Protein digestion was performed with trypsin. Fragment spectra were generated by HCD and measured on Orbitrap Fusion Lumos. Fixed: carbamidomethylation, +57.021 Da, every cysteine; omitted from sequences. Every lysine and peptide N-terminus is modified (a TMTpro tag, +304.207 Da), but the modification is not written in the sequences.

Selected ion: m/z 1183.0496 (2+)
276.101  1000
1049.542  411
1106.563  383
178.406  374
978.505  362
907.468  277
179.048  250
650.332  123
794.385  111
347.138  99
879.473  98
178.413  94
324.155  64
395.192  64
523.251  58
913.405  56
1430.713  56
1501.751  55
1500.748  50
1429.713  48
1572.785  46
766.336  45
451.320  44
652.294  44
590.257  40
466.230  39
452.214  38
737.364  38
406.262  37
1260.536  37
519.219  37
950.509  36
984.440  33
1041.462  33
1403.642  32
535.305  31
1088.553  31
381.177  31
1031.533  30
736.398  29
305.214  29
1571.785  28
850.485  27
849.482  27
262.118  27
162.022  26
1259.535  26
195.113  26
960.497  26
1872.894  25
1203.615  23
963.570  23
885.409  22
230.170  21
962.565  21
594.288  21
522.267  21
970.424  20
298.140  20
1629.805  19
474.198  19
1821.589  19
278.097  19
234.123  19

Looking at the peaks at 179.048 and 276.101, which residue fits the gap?
The difference is 97.053, which corresponds to proline (P), residue mass 97.053.

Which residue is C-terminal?
Cysteine, C.

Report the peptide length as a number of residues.
Peptide length = 21 residues.

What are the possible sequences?
- TEDSGLAAGPPEAAGENFAPC (firm, 99%)

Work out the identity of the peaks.
276.101 → y2
1049.542 → b8
1106.563 → b9
978.505 → b7
907.468 → b6
179.048 → y1
650.332 → b3
794.385 → b5
347.138 → y3
879.473 → a6
324.155 → PPE internal
395.192 → PPEA internal
523.251 → PPEAAG internal
1430.713 → b12 13C
1501.751 → b13 13C
1500.748 → b13
1429.713 → b12
1572.785 → b14 13C
466.230 → PPEAA internal
737.364 → b4
406.262 → b1
1260.536 → y12 13C
950.509 → a7
535.305 → b2
1088.553 → b9-18
381.177 → GPPE internal
1031.533 → b8-18
305.214 → whole tag
1571.785 → b14
262.118 → NF internal
1259.535 → y12
195.113 → PP internal
960.497 → b7-18
1203.615 → b10
298.140 → PEA internal
234.123 → NF-28 internal

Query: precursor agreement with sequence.
m/z (calc) = 1183.0505; error = -0.8 ppm.